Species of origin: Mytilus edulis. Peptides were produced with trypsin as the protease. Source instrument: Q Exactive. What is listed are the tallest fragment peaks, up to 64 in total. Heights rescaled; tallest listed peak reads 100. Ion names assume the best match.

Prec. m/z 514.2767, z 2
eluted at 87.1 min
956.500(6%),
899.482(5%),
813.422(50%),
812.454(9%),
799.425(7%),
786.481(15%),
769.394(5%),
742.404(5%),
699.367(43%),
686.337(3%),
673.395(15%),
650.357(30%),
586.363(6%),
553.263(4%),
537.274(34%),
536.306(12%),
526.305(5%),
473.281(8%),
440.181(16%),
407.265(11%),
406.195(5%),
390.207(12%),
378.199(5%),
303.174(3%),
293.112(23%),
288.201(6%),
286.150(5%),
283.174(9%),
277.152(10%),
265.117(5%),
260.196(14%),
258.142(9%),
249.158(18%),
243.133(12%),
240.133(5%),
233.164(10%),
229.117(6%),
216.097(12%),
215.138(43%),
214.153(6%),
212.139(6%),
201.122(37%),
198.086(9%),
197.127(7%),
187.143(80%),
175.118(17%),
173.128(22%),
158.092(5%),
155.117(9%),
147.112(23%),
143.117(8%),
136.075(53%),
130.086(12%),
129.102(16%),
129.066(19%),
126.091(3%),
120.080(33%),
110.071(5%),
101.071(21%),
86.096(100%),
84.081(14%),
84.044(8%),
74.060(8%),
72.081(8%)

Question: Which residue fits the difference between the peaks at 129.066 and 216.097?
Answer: Between the peaks lies a gap of 87.031, matching serine (S), for which the residue mass is 87.032.

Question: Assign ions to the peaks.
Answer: 147.112 = y1+ +K, 260.196 = y2+ +I, 407.265 = y3+ +F, 536.306 = y4+ +E, 699.367 = y5+ +Y, 812.454 = y6+ +L, 899.482 = y7+ +S, 956.500 = y8+ +G, 129.066 = b2+ +AG, 216.097 = b3+ +S, 129.102 = y1-H2O+, 130.086 = y1-NH3+, 198.086 = b3-H2O+, 101.071 = a2+, 240.133 = int(GSL-H2O), 258.142 = int(GSL), 406.195 = int(LYE), 440.181 = int(YEF), 553.263 = int(LYEF), 84.044 = E-H2O immonium, 84.081 = K-NH3 immonium, 86.096 = L/I immonium, 120.080 = F immonium, 136.075 = Y immonium

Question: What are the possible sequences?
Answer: AGSLYEFIK
Match confidence: very strong

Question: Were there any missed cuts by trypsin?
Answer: No missed sites.